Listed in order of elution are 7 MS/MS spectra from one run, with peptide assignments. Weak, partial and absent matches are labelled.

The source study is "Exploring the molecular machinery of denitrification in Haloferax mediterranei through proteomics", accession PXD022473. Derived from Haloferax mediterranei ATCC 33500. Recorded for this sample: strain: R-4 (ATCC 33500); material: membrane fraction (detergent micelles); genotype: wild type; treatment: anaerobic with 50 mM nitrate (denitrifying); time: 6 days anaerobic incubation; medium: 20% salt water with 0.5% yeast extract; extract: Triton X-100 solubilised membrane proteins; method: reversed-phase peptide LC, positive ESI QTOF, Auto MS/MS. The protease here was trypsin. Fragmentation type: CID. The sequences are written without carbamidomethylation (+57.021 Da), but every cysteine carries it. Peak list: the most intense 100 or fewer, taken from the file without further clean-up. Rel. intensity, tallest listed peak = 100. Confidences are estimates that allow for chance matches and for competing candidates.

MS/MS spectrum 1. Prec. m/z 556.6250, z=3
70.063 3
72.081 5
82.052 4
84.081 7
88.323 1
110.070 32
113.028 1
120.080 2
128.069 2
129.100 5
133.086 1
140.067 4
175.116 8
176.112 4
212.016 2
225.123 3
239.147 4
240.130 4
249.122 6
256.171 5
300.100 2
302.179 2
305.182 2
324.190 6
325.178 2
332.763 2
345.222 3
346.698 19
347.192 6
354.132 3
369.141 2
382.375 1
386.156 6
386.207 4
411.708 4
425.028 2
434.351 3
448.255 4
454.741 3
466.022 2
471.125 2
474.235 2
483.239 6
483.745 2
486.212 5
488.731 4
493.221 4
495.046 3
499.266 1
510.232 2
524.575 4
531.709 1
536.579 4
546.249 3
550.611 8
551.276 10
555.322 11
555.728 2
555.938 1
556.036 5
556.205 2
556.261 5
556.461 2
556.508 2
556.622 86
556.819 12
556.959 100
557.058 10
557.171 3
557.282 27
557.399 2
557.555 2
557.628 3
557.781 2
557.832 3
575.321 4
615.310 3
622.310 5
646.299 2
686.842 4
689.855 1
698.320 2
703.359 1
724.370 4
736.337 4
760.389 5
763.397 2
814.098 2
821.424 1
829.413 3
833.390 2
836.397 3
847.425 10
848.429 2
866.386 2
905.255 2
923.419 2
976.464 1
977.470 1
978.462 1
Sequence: VRDALHESGNSVLDR
Match confidence: 0.90
Close rivals: none
Peak annotations:
y1 175.116
y6 703.359
y7 760.389
y8 847.425
y9 976.464
y9²⁺ 488.731
b2 256.171
b6²⁺ 346.698
b7 821.424
b9²⁺ 483.239
b13²⁺ 689.855
y3-NH3 386.207
y8-H2O 829.413
y13-NH3²⁺ 698.320
b2-NH3 239.147
b2-NH3²⁺ 120.080
b9-H2O²⁺ 474.235
precursor-H2O³⁺ 550.611
precursor³⁺ 556.622
immonium V 72.081
immonium H 110.070
b9²⁺ isotope 483.745
precursor³⁺ isotope 556.959
y8 isotope 848.429
y9 isotope 977.470

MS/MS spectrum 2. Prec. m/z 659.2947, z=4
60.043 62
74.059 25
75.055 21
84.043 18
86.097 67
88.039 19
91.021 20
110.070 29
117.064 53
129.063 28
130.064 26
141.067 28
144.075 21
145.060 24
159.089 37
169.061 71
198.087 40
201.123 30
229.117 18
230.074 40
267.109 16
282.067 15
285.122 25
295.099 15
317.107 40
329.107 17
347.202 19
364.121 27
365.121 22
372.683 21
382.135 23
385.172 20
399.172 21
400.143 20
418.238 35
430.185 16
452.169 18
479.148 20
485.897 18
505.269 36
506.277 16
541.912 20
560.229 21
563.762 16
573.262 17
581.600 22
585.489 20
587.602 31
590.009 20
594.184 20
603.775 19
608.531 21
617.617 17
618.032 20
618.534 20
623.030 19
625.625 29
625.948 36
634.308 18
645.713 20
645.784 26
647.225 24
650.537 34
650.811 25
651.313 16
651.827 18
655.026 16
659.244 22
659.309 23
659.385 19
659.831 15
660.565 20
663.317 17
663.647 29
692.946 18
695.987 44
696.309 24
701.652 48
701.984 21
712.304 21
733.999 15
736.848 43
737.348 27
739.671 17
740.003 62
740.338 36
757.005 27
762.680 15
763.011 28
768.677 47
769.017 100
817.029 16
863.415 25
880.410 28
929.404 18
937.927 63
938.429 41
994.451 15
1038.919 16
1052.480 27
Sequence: EGGSSNDIDTWTAHHYTQESAATR
Match confidence: 0.99
Close rivals: none
Peak annotations:
y3 347.202
y4 418.238
y5 505.269
y6 634.308
y8 863.415
y11²⁺ 650.811
y13²⁺ 736.848
y15²⁺ 880.410
y16²⁺ 937.927
y16³⁺ 625.625
y17²⁺ 994.451
y17³⁺ 663.317
y18³⁺ 701.652
y19³⁺ 739.671
y20³⁺ 768.677
b7 647.225
y7-H2O²⁺ 372.683
y10-H2O²⁺ 573.262
y16-NH3²⁺ 929.404
b2-H2O 169.061
b5-H2O 400.143
precursor-NH3⁴⁺ 655.026
SND internal 317.107
immonium T 74.059
immonium E-H2O 84.043
immonium L/I 86.097
immonium D 88.039
immonium H 110.070
immonium W 159.089
y5 isotope 506.277
y11²⁺ isotope 651.313
y17³⁺ isotope 663.647
y18³⁺ isotope 701.984
y13²⁺ isotope 737.348
y20³⁺ isotope 769.017
y16²⁺ isotope 938.429

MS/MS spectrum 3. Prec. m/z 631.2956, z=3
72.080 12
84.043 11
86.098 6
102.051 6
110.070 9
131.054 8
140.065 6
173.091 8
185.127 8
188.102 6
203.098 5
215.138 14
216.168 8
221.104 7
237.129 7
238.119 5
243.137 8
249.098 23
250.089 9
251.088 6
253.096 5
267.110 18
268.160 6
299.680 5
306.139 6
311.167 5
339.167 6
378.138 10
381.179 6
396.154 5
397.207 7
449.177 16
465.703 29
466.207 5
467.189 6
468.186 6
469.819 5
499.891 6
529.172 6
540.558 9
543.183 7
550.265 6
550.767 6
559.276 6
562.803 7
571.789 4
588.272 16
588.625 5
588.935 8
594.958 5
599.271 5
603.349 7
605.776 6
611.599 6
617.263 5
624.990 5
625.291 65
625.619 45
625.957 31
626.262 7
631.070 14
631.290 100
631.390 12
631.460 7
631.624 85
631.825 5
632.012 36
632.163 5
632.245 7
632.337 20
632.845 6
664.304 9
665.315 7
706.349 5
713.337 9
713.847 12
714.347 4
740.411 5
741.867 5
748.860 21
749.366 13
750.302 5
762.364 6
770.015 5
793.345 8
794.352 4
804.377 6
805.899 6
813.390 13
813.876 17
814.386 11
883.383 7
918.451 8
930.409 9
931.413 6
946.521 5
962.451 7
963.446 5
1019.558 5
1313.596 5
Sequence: EHEAPADLVHETAEMGR
Match confidence: 0.99
Close rivals: none
Peak annotations:
y6 664.304
y7 793.345
y8 930.409
y8²⁺ 465.703
y10²⁺ 571.789
y13²⁺ 713.337
y14²⁺ 748.860
y15²⁺ 813.390
b2 267.110
b3 396.154
b4 467.189
b7 750.302
b9 962.451
b10²⁺ 550.265
y15-H2O²⁺ 804.377
b2-H2O 249.098
b3-H2O 378.138
b4-H2O 449.177
b6-H2O 617.263
b11-H2O²⁺ 605.776
precursor-H2O³⁺ 625.291
precursor³⁺ 631.290
TA internal 173.091
PADL internal 397.207
immonium V 72.080
immonium E-H2O 84.043
immonium L/I 86.098
immonium H 110.070
y8²⁺ isotope 466.207
b10²⁺ isotope 550.767
precursor-H2O³⁺ isotope 625.619
precursor-H2O³⁺ 2nd isotope 625.957
precursor³⁺ isotope 631.624
y14²⁺ isotope 749.366
y7 isotope 794.352
y8 isotope 931.413
b9 isotope 963.446

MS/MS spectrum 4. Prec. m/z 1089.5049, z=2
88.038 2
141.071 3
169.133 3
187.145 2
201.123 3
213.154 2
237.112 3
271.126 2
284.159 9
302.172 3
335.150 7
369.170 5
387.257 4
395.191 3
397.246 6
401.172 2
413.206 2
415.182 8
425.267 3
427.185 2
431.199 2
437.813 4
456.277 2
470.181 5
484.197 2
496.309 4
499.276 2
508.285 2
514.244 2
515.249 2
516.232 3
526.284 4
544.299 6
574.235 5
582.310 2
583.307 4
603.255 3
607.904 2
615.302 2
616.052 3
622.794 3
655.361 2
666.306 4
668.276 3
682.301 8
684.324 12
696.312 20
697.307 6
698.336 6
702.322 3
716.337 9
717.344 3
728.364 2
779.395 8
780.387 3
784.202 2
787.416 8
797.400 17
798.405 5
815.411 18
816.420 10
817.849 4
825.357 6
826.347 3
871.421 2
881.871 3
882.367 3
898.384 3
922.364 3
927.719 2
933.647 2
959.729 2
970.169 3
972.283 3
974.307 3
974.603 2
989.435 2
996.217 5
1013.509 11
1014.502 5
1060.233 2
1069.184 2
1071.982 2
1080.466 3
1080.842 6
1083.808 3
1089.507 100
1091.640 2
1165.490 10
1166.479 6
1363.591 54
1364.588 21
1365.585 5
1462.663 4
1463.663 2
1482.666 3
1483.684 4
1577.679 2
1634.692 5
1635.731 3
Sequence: LSTIEGDVPTPNEEPTYCR
Match confidence: 0.99
Close rivals: none
Peak annotations:
y2 335.150
y5 696.312
y6 825.357
y9 1165.490
y11 1363.591
y11²⁺ 682.301
y12 1462.663
y13 1577.679
y14 1634.692
y14²⁺ 817.849
y17²⁺ 989.435
b2 201.123
b3 302.172
b5 544.299
b7 716.337
b8 815.411
b10 1013.509
b14 1482.666
y9-H2O²⁺ 574.235
b3-H2O 284.159
b4-H2O 397.246
b5-H2O 526.284
b6-H2O 583.307
b7-H2O 698.336
b8-H2O 797.400
a8 787.416
precursor²⁺ 1089.507
IEGD internal 415.182
immonium D 88.038
b7 isotope 717.344
b8-H2O isotope 798.405
b8 isotope 816.420
y11 isotope 1364.588
y11 2nd isotope 1365.585
y12 isotope 1463.663

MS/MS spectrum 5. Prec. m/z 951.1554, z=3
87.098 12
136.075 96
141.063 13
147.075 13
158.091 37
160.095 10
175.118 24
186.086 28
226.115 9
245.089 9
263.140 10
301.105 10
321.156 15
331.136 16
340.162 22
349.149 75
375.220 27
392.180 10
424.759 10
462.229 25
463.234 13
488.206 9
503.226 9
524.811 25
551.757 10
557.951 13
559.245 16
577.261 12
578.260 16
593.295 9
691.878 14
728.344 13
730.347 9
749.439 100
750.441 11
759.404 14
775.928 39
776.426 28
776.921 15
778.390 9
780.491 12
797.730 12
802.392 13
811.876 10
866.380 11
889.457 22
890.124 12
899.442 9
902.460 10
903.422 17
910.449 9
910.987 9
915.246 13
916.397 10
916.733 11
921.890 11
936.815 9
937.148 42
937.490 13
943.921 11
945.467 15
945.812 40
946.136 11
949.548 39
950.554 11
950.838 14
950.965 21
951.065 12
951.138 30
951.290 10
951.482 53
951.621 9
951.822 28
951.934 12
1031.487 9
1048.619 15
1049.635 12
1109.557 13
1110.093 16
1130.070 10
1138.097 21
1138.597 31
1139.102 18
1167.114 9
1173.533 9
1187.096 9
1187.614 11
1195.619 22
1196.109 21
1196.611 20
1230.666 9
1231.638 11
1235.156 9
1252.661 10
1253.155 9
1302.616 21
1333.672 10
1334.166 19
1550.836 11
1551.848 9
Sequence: unknown

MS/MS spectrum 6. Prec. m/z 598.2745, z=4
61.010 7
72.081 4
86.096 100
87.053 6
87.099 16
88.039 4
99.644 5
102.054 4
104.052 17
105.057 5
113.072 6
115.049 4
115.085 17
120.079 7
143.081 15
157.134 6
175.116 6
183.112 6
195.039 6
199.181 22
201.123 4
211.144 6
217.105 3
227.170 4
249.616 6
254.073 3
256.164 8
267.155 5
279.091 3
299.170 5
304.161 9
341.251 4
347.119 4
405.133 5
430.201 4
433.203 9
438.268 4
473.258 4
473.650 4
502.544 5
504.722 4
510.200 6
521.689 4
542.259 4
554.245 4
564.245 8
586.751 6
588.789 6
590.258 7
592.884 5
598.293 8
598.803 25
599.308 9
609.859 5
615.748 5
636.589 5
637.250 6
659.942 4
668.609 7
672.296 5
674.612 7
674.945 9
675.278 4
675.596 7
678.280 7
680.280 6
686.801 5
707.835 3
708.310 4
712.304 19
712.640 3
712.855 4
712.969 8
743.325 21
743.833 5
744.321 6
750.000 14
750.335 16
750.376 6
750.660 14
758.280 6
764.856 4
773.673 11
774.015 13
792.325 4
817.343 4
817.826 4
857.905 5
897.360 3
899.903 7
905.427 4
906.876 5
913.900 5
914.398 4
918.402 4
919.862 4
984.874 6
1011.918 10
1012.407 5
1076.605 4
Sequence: unknown

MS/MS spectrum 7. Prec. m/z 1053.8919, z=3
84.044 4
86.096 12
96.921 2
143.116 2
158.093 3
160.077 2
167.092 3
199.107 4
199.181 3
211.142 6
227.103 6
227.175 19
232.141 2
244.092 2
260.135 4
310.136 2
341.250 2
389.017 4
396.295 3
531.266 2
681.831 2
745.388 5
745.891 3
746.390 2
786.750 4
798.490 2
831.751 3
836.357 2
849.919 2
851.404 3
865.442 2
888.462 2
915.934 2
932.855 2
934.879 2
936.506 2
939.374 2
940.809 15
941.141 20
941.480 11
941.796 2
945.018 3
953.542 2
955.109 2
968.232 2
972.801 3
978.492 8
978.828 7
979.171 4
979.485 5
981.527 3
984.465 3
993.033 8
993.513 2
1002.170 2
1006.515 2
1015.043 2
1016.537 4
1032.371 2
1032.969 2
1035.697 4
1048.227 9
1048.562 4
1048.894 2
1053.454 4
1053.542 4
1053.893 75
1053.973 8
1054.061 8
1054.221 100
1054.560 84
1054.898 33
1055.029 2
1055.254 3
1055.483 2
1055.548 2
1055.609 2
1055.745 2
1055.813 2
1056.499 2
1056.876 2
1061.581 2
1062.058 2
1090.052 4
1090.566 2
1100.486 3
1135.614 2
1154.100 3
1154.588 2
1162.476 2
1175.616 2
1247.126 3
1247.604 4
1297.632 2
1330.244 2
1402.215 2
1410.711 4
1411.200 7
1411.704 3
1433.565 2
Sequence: ILLPETWQGHPLGLDYDQERPQIATLR
Match confidence: 0.90
Close rivals: none
Peak annotations:
y7 798.490
y12²⁺ 745.388
y17²⁺ 993.033
y19²⁺ 1090.052
y20²⁺ 1154.100
y21²⁺ 1247.126
y22²⁺ 1297.632
y24²⁺ 1410.711
y24³⁺ 940.809
y25³⁺ 978.492
b2 227.175
b8 981.527
b10 1175.616
y1-NH3 158.093
y24-NH3²⁺ 1402.215
a2 199.181
a8 953.542
precursor-NH3³⁺ 1048.227
precursor³⁺ 1053.893
immonium E-H2O 84.044
immonium L/I 86.096
y12²⁺ isotope 745.891
y12²⁺ 2nd isotope 746.390
y24³⁺ isotope 941.141
y24³⁺ 2nd isotope 941.480
y25³⁺ isotope 978.828
y25³⁺ 2nd isotope 979.171
precursor-NH3³⁺ isotope 1048.562
precursor-NH3³⁺ 2nd isotope 1048.894
precursor³⁺ isotope 1054.221
precursor³⁺ 2nd isotope 1054.560
precursor³⁺ 3rd isotope 1054.898